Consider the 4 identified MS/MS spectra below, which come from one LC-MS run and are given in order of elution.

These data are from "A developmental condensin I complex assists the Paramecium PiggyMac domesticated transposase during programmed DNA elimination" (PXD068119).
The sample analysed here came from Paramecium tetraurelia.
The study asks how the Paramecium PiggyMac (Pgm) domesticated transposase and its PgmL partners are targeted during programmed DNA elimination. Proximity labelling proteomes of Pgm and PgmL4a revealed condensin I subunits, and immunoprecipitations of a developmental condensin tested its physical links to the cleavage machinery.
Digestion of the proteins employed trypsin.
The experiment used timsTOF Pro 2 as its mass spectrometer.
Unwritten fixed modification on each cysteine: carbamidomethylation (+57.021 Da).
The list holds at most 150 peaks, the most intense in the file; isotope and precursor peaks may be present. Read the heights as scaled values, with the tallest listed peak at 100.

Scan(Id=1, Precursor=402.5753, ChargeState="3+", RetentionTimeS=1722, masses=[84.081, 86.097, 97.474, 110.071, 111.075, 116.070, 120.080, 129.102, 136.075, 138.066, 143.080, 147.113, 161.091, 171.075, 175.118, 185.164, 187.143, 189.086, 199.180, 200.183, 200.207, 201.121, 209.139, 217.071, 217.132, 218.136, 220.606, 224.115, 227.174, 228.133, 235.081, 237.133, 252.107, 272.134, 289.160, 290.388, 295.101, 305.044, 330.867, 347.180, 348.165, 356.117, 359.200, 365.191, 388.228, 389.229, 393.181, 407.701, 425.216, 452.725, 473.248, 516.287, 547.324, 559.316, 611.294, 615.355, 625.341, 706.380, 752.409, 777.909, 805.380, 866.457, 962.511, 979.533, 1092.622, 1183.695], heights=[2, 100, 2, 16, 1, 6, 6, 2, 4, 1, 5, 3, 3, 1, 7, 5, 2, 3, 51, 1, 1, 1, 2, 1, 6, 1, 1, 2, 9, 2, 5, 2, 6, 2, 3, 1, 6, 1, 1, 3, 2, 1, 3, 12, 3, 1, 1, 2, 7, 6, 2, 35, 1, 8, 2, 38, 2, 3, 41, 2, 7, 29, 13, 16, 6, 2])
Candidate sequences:
1. LIINHVQVNR	0.99
Formula: C53H92N18O14
Share of listed intensity explained: 78%
Cleavages seen: 9 of 9
Annotation: 86.097 imm L/I | 199.180 a2 | 752.409 y6 | 615.355 y5 | 516.287 y4 | 866.457 y7 | 979.533 y8 | 110.071 imm H | 962.511 y8-NH3 | 365.191 internal INH | 227.174 b2 | 175.118 y1 | 425.216 y7-NH3²⁺ | 1092.622 y9 | 252.107 internal NH | 388.228 y3 | 289.160 y2 | 237.133 internal HV | 209.139 internal HV-CO | 228.133 internal IN | 272.134 y2-NH3 | 224.115 internal NH-CO | 389.229 y3 13C | 111.075 imm H 13C | 200.183 a2 13C

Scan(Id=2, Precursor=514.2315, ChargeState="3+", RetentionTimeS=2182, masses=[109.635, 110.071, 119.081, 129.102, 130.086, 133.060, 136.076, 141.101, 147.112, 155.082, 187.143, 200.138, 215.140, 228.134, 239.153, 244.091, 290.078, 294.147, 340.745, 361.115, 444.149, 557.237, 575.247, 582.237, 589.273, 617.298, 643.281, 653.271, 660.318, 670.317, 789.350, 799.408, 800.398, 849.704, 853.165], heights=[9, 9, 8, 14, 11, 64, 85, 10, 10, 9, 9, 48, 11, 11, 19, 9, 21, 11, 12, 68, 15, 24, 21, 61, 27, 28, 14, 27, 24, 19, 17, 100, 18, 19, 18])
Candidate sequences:
1. CEAITIEAACQM(ox)K	0.99
Formula: C61H105N17O23S3
Share of listed intensity explained: 41%
Cleavages seen: 7 of 12
Annotation: 361.115 b3 | 582.237 y4 | 617.298 y11-H2O²⁺ | 589.273 y5-CH4SO | 653.271 y5 | 557.237 b5-H2O | 290.078 b2 | 575.247 b5 | 670.317 b6-H2O | 789.350 y7-CH4SO | 129.102 y1-H2O | 294.147 y2 | 130.086 y1-NH3 | 147.112 y1

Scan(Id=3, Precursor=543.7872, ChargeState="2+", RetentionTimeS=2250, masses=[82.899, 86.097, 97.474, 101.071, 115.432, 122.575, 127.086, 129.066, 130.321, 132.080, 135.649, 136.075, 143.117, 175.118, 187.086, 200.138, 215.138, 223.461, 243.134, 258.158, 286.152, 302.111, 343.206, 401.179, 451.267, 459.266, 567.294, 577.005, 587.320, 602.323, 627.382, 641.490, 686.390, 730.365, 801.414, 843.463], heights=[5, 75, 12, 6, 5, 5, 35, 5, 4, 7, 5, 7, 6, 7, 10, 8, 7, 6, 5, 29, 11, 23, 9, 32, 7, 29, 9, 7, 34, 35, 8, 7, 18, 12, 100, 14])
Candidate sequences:
1. VWDVQGGVAR	0.99
Formula: C48H75N15O14
Share of listed intensity explained: 48%
Cleavages seen: 5 of 9
Annotation: 801.414 y8 | 587.320 y6 | 401.179 b3 | 258.158 a2 | 459.266 y5 | 302.111 internal WD | 686.390 y7 | 286.152 b2 | 175.118 y1 | 101.071 imm Q

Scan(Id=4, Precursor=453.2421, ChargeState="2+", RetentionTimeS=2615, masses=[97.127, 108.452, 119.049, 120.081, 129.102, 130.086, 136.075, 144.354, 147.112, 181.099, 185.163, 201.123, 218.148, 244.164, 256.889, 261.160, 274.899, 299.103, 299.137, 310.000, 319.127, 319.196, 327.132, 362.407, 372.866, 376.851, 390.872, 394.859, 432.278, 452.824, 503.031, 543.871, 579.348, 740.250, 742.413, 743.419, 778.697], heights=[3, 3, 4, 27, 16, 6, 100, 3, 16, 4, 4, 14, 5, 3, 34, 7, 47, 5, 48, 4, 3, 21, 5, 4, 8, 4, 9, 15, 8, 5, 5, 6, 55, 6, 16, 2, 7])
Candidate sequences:
1. YYFITAK	0.99
Formula: C46H64N8O11
Share of listed intensity explained: 65%
Cleavages seen: 6 of 6
Annotation: 136.075 imm Y | 579.348 y5 | 299.137 a2 | 120.081 imm F | 319.196 y3 | 147.112 y1 | 129.102 y1-H2O | 742.413 y6 | 201.123 y2-NH3 | 432.278 y4 | 261.160 internal FI | 130.086 y1-NH3 | 218.148 y2 | 327.132 b2 | 743.419 y6 13C